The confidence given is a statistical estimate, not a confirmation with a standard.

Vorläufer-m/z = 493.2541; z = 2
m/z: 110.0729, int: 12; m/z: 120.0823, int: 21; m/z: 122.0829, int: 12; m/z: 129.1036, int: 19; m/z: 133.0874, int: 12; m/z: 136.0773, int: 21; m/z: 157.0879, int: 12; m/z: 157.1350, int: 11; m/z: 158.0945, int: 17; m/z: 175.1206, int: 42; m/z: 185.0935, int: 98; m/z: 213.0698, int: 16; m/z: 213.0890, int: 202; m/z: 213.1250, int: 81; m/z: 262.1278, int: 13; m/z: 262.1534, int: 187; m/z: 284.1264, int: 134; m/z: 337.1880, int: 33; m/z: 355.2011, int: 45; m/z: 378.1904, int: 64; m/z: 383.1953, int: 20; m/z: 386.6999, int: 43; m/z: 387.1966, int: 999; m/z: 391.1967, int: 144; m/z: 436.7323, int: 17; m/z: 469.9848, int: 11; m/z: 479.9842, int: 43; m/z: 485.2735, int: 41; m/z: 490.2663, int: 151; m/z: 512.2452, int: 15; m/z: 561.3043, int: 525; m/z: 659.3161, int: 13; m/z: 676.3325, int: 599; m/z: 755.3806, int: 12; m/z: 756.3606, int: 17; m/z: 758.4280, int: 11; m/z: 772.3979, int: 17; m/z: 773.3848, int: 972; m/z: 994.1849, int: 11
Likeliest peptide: [+42.0106]-AVPDAVESR
Match confidence: confident, 99%
PTMs: acetylation on the N-terminus | Calculated monoisotopic mass: 984.4876 Da | Precursor mass error: +6.1 ppm | Protein's organism: Homo sapiens | Measured neutral mass: 984.494 Da | Residues the ladder does not order: none
Peak identities:
- y1-NH3, 158.0945
- y1, 175.1206
- internal PD-CO, 185.0935
- internal PD, 213.0890
- b2, 213.1250
- y2, 262.1534
- internal PDA, 284.1264
- y7-H2O^2, 378.1904
- internal VPDA, 383.1953
- y7^2, 387.1966
- y3, 391.1967
- y8^2, 436.7323
- y4, 490.2663
- y5, 561.3043
- y6, 676.3325
- y7-H2O, 755.3806
- y7-NH3, 756.3606
- y7, 773.3848

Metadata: The origin of the sample is Homo sapiens. Digestion enzyme: trypsin. Peptides were fragmented with HCD.